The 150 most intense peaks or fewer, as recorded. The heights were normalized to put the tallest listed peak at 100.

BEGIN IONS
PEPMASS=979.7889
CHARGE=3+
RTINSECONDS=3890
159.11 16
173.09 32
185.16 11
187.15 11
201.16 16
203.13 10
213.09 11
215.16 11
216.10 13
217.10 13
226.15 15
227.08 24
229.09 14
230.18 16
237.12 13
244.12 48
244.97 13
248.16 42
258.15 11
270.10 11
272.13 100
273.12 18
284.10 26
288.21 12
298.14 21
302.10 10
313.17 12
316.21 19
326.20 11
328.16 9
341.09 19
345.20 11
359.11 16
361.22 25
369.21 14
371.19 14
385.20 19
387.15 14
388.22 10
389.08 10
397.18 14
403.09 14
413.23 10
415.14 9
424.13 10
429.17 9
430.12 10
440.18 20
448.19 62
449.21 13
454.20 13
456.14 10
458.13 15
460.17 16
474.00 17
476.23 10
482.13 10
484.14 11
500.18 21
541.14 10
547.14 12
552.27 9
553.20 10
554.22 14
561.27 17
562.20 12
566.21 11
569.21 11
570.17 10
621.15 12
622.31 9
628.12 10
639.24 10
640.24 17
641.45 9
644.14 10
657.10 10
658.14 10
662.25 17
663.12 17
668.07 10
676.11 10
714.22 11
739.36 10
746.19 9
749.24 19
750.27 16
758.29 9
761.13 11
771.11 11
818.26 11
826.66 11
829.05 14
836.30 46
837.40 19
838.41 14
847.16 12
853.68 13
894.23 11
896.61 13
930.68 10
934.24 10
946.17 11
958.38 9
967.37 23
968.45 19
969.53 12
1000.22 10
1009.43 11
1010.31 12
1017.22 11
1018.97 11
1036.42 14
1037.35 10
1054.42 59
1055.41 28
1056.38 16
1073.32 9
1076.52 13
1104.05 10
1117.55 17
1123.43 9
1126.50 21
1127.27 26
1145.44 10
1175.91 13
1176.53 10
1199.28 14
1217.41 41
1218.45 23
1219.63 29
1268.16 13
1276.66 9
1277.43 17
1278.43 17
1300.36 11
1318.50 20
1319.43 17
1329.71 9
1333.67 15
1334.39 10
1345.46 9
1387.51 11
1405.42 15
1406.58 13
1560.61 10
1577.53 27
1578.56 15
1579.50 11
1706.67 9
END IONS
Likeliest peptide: DGVLDSVTDQDSKD(+57.02)STYSMSSTLSLTK (tentative, 40%) / DGVLDSVTDQDSK(+57.02)DSTYSMSSTLSLTK (doubtful, 20%) / DGVLDSVTDQD(+57.02)SKDSTYSMSSTLSLTK (doubtful, 5%)
These differ only in where the modification sits.
Measured neutral mass: 2936.345 Da
Fragment ions under the best match: b2 173.09, a3 244.12, y2 248.16, b3 272.13, y3 361.22, b4 385.20, y4 448.19, y4 M+1 449.21, b5-H2O 482.13, b5 500.18, y5 561.27, y6 662.25, y7 749.24, y8 836.30, y8 M+1 837.40, y9 967.37, y10 1054.42, y10 M+1 1055.41, y20^2 1126.50, b11 1145.44, y21^2 1175.91, y11 1217.41, y11 M+1 1218.45, y22^2 1219.63, y12 1318.50, y12 M+1 1319.43, y24^2 1333.67, b25^2 1345.46, y14 1577.53, y14 M+1 1578.56

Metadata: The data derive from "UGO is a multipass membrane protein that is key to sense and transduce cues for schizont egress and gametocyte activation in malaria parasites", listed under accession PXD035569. Sample from Plasmodium berghei ANKA. Sample details: strain: ANKA; material: purified gametocytes; extract: co-immunoprecipitation, on-bead trypsin digest. The protein sample was treated with trypsin for digestion. MS used: Orbitrap Fusion Lumos. The fragment scans are low resolution (about ±0.5 m/z).